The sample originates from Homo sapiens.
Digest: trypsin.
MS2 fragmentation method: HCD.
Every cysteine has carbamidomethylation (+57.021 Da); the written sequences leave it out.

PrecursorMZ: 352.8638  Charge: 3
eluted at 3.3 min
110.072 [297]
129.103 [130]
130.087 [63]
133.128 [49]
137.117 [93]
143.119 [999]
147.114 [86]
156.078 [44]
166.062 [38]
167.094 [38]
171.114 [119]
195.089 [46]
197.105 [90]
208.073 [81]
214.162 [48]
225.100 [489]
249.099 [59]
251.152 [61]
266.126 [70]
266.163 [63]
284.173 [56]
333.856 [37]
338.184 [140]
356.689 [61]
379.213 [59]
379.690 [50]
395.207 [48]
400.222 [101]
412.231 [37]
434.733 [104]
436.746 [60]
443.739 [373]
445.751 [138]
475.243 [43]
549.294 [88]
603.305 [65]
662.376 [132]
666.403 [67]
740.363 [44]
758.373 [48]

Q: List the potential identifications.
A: {"GLSHLHQHK": "99%"}

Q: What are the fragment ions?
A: immonium H 110.072, y1-H2O 129.103, y1-NH3 130.087, a2 143.119, y1 147.114, b2 171.114, SH-CO internal 197.105, SH internal 225.100, HL internal 251.152, HQ internal 266.126, y2-H2O 266.163, y2 284.173, y8^3 333.856, LSH internal 338.184, LHQ internal 379.213, b4 395.207, y6^2 400.222, y3 412.231, y7-H2O^2 434.733, y7^2 443.739, SHLH internal 475.243, y4 549.294, y5 662.376